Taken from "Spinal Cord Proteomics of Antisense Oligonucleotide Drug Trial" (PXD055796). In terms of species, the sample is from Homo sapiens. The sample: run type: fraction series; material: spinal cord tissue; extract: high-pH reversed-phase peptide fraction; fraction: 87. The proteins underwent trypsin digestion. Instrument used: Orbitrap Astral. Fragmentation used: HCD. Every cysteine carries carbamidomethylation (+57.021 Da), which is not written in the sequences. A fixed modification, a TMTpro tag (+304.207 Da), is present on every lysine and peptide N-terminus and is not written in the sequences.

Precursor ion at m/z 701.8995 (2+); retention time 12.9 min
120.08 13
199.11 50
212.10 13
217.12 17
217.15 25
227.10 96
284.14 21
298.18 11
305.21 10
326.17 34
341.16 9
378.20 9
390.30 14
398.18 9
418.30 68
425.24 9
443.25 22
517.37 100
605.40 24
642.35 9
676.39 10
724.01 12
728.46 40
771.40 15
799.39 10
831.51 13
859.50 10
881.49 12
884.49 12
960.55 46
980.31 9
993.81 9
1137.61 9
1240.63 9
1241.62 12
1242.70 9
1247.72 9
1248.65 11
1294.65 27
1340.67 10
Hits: {"LVPNMTPEVV": 0.99}
Chemical formula: C57[13C]7H108N12[15N]2O18S
Calculated mass: 1401.7862 Da
Precursor mass error: -1.3 ppm
Explained intensity: 46%
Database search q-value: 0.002
Source protein: Cytosolic non-specific dipeptidase (CNDP2, Q96KP4)
Protein's organism: Homo sapiens
Observed mass: 1401.784 Da
Matched peaks:
y2	217.15
whole tag	305.21
int PEV	326.17
a1	390.30
b1	418.30
y4-H2O	425.24
y4	443.25
b2	517.37
b4	728.46
a5	831.51
b5	859.50
b6	960.55